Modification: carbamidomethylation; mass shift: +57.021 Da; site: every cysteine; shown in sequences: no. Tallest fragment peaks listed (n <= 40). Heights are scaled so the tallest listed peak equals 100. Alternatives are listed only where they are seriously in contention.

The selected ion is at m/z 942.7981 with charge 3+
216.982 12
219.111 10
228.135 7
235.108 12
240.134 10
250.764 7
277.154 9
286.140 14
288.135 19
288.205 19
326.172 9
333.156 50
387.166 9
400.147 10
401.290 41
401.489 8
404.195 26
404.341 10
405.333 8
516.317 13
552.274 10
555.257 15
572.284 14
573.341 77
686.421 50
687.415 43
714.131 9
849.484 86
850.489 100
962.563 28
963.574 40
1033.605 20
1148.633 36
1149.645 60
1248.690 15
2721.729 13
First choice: ANFAFSVYDFDGSGTVDAIYLGDLLR (fairly high)
PTMs: none
Calculated monoisotopic mass: 2825.3548 Da
Intensity explained: 54%
Bonds covered: 11 of 25
From protein: Myosin light chain alkali (A0A9E7YV02)
Protein positions: 12-37
Peak assignments: 288.205 y2 +LR; 401.290 y3 +L; 516.317 y4 +D; 573.341 y5 +G; 686.421 y6 +L; 849.484 y7 +Y; 962.563 y8 +I; 1033.605 y9 +A; 1148.633 y10 +D; 333.156 b3 +ANF; 404.195 b4 +A; 387.166 b4-NH3; 219.111 internal FA; 235.108 internal FS; 277.154 internal IY; 286.140 internal VDA

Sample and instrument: Recorded for this sample: material: dried whole insect powder. Protease for the digest: trypsin. Acquired on Q Exactive HF.